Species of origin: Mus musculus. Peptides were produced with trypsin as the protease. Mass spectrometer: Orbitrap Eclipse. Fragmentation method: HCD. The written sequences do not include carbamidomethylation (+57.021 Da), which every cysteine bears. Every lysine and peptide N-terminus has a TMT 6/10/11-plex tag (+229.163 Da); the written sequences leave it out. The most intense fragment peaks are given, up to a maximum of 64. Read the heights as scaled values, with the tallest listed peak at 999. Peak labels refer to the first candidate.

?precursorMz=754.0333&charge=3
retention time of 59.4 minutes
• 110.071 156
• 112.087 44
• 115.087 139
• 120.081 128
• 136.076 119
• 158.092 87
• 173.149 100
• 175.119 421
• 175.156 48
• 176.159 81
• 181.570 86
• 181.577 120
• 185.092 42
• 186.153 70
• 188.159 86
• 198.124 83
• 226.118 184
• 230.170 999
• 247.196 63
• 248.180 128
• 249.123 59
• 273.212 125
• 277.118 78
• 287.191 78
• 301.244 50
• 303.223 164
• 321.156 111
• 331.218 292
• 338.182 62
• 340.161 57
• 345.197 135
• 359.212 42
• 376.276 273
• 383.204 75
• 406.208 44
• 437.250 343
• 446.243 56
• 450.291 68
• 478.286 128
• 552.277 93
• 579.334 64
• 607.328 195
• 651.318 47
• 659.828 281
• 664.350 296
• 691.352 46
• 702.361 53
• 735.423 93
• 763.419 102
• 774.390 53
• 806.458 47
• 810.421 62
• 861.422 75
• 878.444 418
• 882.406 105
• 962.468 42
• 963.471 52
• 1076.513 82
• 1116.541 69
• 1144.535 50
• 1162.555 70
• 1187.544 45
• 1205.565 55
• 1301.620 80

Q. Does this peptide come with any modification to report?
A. Yes. Modification entry: oxidation on M12.

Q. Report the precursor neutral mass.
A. That works out to 2259.078 Da: (m/z − 1.00728) × 3.

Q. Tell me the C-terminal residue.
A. That is arginine (R).

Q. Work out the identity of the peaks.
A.
230.17: cleaved tag
175.12: y1
878.44: b6
437.25: y3
664.35: b4
331.22: b1
607.33: b3
226.12: internal PQ
303.22: a1
478.29: b2
120.08: immonium F
136.08: immonium Y
321.16: y2-NH3
763.42: b5
735.42: a5
552.28: y4
158.09: y1-NH3
198.12: internal PQ-CO
1301.62: b10-NH3
277.12: internal FE
450.29: a2
579.33: a3
338.18: y2
249.12: internal FE-CO
340.16: internal PQN
691.35: y5-NH3
112.09: immonium R-NH3

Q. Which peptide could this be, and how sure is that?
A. TFEGVDPQNTSM[Oxidation]RDVYR
Reliability: 0.99
Close rivals: none found

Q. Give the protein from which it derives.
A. Rab GDP dissociation inhibitor alpha (Gdi1, P50396), residues 157 to 173.

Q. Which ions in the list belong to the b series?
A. b1, b2, b3, b4, b5 and b6.